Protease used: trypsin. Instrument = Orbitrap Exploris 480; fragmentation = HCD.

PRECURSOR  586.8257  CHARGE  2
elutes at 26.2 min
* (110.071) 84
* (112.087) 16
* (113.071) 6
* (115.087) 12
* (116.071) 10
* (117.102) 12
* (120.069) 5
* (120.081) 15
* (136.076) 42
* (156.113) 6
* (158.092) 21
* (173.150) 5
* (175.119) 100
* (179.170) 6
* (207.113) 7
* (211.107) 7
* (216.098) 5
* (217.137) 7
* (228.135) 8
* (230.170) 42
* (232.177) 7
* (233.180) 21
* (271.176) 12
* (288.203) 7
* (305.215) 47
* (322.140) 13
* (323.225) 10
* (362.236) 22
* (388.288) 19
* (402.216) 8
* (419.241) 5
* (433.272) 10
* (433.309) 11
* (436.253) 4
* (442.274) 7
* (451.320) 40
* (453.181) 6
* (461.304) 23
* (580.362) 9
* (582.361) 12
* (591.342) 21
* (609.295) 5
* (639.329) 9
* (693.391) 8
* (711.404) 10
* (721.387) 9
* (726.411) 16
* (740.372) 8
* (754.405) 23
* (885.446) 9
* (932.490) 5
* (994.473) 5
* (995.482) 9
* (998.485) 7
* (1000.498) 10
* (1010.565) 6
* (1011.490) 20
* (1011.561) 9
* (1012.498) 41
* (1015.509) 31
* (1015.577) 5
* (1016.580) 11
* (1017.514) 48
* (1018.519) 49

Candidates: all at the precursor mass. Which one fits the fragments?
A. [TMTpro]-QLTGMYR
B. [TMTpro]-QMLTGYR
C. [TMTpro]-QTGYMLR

Pick C, [TMTpro]-QTGYMLR.

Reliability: secure
Annotated peaks:
* 175.119 = y1
* 305.215 = cleaved tag
* 136.076 = Imm-Y
* 754.405 = b4
* 591.342 = b3
* 158.092 = y1-NH3
* 726.411 = a4
* 112.087 = Imm-R-NH3
* 322.140 = internal TGY
* 271.176 = y2-NH3
* 433.272 = b1
* 639.329 = y5
* 885.446 = b5
* 740.372 = y6
* 402.216 = y3-NH3
* 288.203 = y2
* 453.181 = internal TGYM
* 419.241 = y3